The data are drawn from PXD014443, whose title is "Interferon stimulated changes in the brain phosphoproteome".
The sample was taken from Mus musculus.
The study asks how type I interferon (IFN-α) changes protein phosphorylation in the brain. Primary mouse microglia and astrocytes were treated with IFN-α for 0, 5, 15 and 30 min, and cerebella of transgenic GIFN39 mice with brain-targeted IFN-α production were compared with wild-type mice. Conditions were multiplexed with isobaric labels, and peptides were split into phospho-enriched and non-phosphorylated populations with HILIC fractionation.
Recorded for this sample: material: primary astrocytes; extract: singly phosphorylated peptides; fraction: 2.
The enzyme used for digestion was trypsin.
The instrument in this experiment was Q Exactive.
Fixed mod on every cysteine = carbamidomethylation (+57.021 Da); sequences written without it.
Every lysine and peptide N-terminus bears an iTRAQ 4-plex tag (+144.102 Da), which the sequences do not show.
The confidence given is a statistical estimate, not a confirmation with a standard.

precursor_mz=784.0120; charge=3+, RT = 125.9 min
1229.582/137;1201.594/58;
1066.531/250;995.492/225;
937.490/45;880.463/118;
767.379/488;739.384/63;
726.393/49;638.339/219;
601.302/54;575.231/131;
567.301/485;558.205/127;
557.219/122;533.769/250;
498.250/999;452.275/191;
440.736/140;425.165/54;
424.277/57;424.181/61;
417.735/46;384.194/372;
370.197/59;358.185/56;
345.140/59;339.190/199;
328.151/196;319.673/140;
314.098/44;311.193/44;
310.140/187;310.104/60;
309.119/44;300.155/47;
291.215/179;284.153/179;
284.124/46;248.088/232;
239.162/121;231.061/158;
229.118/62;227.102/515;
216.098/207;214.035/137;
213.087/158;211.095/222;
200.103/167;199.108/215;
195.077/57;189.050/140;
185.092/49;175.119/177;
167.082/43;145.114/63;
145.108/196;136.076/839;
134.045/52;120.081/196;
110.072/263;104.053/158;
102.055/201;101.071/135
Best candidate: GHLDAELDAYMAQTDPETND, 0.99
Mods: only the fixed ones | Chemical formula: C95[13C]3H148N25[15N]O39S | Intensity explained: 82% | Cleavages seen: 12 of 19 | Source protein: Chromatin target of PRMT1 protein (Chtop, Q9CY57) | Residues: 230-249 | Organism: Mus musculus | Observed mass: 2349.014 Da | Stretches of unproven order: G1-H2, M11-D15, P16-T18
Matched peaks:
b8++	498.250
Imm-Y	136.076
internal-PE	227.102
b6	767.379
b4	567.301
b6++	384.194
Imm-H	110.072
b9++	533.769
b9	1066.531
y2	248.088
b8	995.492
b5	638.339
internal-PE-CO	199.108
internal-TN	216.098
Imm-E	102.055
b2	339.190
cleaved tag	145.108
internal-PET	328.151
b3	452.275
internal-PET-H2O	310.140
b4++	284.153
internal-AQ	200.103
internal-DP	213.087
y2-NH3	231.061
Imm-M	104.053
b7++	440.736
b5++	319.673
b10	1229.582
Imm-Q	101.071
y5	575.231
y5-NH3	558.205
y5-H2O	557.219
b7	880.463
a6	739.384
internal-LD	229.118
internal-QTD	345.140
a10	1201.594
a3	424.277
y1	134.045
internal-DP-CO	185.092
internal-LDA	300.155
a2	311.193